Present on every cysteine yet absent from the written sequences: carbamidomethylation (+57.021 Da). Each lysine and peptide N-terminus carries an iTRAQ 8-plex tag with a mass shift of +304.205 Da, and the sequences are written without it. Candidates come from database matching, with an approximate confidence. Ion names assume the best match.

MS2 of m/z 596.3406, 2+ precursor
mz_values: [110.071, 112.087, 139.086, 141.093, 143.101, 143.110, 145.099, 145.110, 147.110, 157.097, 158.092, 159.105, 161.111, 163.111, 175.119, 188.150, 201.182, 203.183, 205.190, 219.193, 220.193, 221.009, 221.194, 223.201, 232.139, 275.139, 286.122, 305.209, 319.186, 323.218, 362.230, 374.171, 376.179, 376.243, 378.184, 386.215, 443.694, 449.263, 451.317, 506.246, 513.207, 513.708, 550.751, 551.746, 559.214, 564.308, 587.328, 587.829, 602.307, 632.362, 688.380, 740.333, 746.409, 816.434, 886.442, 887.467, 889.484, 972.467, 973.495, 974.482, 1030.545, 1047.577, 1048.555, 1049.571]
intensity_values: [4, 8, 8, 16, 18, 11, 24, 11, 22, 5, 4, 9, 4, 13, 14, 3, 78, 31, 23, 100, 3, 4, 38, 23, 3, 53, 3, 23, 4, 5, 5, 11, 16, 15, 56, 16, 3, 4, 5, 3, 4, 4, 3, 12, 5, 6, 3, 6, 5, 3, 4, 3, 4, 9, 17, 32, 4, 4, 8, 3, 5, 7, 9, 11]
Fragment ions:
y1	175.119
y2	232.139
y6	688.380
y7	816.434
b1	376.243
b3	632.362
b4	746.409
y1-NH3	158.092
precursor-H2O(2+)	587.328
precursor-NH3(2+)	587.829
Imm-R-NH3	112.087
Candidate peptides:
- AQQNLTGR - 0.90
Mods: only the fixed ones
Calculated mass: 1190.6674 Da
Precursor mass error: -0.7 ppm
Share of listed intensity explained: 8%
Bonds covered: 6 of 7
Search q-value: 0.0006
Organism: Penaeus vannamei
Neutral mass: 1190.667 Da

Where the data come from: Material from Penaeus vannamei was analysed. Experimental condition: material: hepatopancreas; treatment: white spot syndrome virus infection; time: 12 h post infection. Proteins were cut into peptides with trypsin. What were the spectra measured on? Q Exactive HF.